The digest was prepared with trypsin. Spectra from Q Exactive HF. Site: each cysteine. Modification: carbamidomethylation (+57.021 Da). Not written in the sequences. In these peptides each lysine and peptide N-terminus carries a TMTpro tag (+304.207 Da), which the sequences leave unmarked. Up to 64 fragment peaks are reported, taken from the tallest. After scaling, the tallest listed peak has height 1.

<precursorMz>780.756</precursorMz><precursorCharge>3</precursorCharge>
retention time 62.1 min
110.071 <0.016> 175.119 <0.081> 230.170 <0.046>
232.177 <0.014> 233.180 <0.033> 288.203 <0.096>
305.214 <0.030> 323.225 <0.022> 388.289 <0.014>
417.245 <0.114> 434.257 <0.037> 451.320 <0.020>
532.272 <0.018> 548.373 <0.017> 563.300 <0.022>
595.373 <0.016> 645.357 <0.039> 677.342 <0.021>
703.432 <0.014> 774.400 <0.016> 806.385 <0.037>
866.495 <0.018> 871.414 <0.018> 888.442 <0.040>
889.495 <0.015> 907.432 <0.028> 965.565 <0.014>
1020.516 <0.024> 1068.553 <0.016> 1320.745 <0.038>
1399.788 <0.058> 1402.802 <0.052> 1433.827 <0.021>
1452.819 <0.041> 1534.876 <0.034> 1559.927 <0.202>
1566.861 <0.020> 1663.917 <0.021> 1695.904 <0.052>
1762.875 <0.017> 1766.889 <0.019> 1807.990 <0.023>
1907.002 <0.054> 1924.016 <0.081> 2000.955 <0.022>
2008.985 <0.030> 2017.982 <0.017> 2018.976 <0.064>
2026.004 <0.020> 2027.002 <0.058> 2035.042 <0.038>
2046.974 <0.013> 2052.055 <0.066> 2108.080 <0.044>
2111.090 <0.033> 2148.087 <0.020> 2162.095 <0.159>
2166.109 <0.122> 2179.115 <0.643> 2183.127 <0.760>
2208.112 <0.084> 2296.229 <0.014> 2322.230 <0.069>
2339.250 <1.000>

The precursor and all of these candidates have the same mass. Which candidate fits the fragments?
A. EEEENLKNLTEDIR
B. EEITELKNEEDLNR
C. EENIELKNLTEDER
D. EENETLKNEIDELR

Choice D (EENETLKNEIDELR).

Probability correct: 0.99
Assignments: y3 = 417.25, y2 = 288.20, b11 = 1924.02, y1 = 175.12, y13 = 1907.00, b9 = 1695.90, b7 = 1452.82, y7 = 888.44, y5 = 645.36, b12-H2O = 2035.04, y8 = 1320.75, b4 = 806.39, b1 = 434.26, y10 = 1534.88, tag ion = 305.21, b5 = 907.43, b6 = 1020.52, b2 = 563.30, y11 = 1663.92, b3 = 677.34, y9 = 1433.83, b8 = 1566.86, y4 = 532.27, y7-NH3 = 871.41, y6 = 774.40